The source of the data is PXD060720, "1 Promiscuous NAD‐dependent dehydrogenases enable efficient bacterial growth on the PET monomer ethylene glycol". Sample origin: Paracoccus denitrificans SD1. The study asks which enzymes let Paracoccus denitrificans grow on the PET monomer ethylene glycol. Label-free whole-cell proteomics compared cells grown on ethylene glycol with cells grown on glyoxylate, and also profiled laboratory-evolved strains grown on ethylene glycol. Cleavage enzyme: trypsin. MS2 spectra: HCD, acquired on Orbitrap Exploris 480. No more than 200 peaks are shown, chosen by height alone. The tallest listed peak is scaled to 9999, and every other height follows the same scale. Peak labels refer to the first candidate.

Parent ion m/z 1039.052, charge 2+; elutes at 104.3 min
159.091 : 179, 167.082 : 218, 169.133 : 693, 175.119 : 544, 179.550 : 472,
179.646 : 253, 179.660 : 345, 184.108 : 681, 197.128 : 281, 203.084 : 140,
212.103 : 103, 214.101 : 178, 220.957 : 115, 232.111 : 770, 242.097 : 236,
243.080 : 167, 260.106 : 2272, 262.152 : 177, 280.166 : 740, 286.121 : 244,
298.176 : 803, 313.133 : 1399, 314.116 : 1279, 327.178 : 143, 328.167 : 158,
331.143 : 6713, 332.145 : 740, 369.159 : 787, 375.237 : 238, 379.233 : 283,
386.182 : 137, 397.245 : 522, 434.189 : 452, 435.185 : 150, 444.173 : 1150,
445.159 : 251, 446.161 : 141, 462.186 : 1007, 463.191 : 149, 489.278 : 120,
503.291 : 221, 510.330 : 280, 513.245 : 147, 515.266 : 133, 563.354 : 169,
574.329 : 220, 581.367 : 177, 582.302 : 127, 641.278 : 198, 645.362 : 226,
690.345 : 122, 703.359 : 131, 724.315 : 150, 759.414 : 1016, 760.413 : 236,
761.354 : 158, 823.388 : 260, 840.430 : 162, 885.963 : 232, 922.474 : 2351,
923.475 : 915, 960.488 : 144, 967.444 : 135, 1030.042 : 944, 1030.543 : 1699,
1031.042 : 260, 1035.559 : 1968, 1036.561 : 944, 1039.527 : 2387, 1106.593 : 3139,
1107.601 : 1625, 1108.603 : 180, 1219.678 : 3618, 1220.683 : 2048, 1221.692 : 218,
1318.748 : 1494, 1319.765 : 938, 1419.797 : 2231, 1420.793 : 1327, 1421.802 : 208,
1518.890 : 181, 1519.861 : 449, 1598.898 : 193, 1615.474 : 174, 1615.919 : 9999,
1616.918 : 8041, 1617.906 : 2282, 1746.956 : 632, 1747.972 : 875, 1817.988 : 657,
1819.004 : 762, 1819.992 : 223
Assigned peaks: 169.133 internal PV-CO, 175.119 y1, 197.128 internal PV, 203.084 internal MA, 232.111 a2, 242.097 b2-H2O, 243.080 b2-NH3, 260.106 b2, 262.152 y2, 280.166 internal PVT-H2O, 298.176 internal PVT, 313.133 b3-H2O, 314.116 b3-NH3, 328.167 internal MPV, 331.143 b3, 332.145 b3 13C, 375.237 y3, 397.245 internal PVTV, 434.189 a4, 444.173 b4-H2O, 445.159 b4-NH3, 446.161 b4-NH3 13C, 462.186 b4, 463.191 b4 13C, 503.291 y4, 510.330 internal PVTVL, 574.329 y5, 581.367 internal PVTVLA, 641.278 b6-NH3, 645.362 y6, 759.414 y7, 760.413 y7 13C, 922.474 y8, 923.475 y8 13C, 1030.042 parent-H2O^2+, 1030.543 parent-NH3^2+, 1031.042 parent-NH3^2+ 13C, 1035.559 y9, 1036.561 y9 13C, 1106.593 y10, 1107.601 y10 13C, 1108.603 y10 13C2, 1219.678 y11, 1220.683 y11 13C, 1221.692 y11 13C2, 1318.748 y12, 1419.797 y13, 1420.793 y13 13C, 1421.802 y13 13C2, 1598.898 y15-NH3, 1615.919 y15, 1616.918 y15 13C, 1746.956 y16, 1747.972 y16 13C, 1817.988 y17, 1819.004 y17 13C, 1819.992 y17 13C2
Best candidate: QMAMPVTVLALYNAAQISR
Confidence: almost certain
Other candidates: none
Chemical formula: C91H153N25O26S2 | Monoisotopic mass: 2076.0860 Da | Share of listed intensity explained: 84% | Bonds covered: 16 of 18 | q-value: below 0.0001 | From protein: Binding-protein-dependent transport systems inner membrane component (Pden_0607, A1AZM5) | Taxon: Paracoccus denitrificans | Precursor neutral mass: 2076.089 Da